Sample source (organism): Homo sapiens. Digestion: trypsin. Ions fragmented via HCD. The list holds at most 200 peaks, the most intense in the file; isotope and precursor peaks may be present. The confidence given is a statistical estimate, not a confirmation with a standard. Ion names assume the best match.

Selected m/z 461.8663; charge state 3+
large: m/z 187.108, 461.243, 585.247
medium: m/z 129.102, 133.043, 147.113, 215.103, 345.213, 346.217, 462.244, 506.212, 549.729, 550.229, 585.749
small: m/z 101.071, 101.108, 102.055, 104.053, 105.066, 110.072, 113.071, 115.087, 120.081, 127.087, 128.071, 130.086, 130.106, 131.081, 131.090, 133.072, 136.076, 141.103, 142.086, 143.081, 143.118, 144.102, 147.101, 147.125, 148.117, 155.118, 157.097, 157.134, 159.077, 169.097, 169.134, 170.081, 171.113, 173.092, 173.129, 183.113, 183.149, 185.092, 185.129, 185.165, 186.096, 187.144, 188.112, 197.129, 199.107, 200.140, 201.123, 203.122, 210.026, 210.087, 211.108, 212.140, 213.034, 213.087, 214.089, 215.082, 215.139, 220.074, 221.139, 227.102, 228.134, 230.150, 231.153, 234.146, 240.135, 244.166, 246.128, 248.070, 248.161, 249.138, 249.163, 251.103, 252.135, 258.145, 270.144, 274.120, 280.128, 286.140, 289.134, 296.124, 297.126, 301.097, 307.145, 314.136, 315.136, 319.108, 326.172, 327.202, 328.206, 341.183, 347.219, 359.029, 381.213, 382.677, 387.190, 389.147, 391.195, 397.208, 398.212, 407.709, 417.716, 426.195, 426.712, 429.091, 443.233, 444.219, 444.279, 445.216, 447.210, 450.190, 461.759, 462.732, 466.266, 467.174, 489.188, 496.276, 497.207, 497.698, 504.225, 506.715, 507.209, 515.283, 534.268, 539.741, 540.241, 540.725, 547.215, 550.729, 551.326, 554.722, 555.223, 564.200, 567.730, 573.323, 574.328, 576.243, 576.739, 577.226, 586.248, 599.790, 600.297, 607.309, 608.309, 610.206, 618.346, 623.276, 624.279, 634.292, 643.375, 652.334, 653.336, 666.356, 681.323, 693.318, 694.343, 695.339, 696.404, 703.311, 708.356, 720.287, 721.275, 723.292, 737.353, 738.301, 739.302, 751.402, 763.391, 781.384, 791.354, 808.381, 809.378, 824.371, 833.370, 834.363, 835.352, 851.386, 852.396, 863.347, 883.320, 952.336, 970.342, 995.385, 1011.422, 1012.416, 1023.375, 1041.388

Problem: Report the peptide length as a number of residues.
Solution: Length: 11 residues.

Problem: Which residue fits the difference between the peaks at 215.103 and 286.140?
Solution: The separation is 71.037, consistent with alanine (A) at residue mass 71.037.

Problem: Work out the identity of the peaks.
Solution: [(147.113, "y1"), (307.145, "y2"), (467.174, "y3"), (623.276, "y4"), (738.301, "y5"), (851.386, "y6"), (426.195, "y6++"), (1011.422, "y7"), (506.212, "y7++"), (549.729, "y8++"), (585.247, "y9++"), (215.103, "b2"), (286.140, "b3"), (129.102, "y1-H2O"), (130.086, "y1-NH3"), (289.134, "y2-H2O"), (720.287, "y5-H2O"), (721.275, "y5-NH3"), (833.370, "y6-H2O"), (834.363, "y6-NH3"), (497.207, "y7-H2O++"), (497.698, "y7-NH3++"), (540.725, "y8-H2O++"), (576.243, "y9-H2O++"), (187.108, "a2"), (258.145, "a3"), (131.081, "int(AS-CO)"), (143.118, "int(VA-CO)"), (159.077, "int(AS)"), (171.113, "int(VA)"), (220.074, "int(SC(+57.02)-CO)"), (246.128, "int(C(+57.02)I-CO)"), (248.070, "int(SC(+57.02))"), (274.120, "int(C(+57.02)I)"), (301.097, "int(ASC(+57.02)-H2O)"), (319.108, "int(ASC(+57.02))"), (389.147, "int(C(+57.02)ID)"), (101.108, "immonium K"), (133.043, "immonium C(cam)"), (130.106, "y1-H2O M+1"), (131.090, "y1-NH3 M+1"), (148.117, "y1 M+1"), (188.112, "a2 M+1"), (506.715, "y7++ M+1"), (550.229, "y8++ M+1"), (550.729, "y8++ M+2"), (585.749, "y9++ M+1"), (586.248, "y9++ M+2"), (624.279, "y4 M+1"), (739.302, "y5 M+1"), (852.396, "y6 M+1"), (1012.416, "y7 M+1")]

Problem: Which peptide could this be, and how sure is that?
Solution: DVASC(+57.02)IDRC(+57.02)C(+57.02)K - almost certain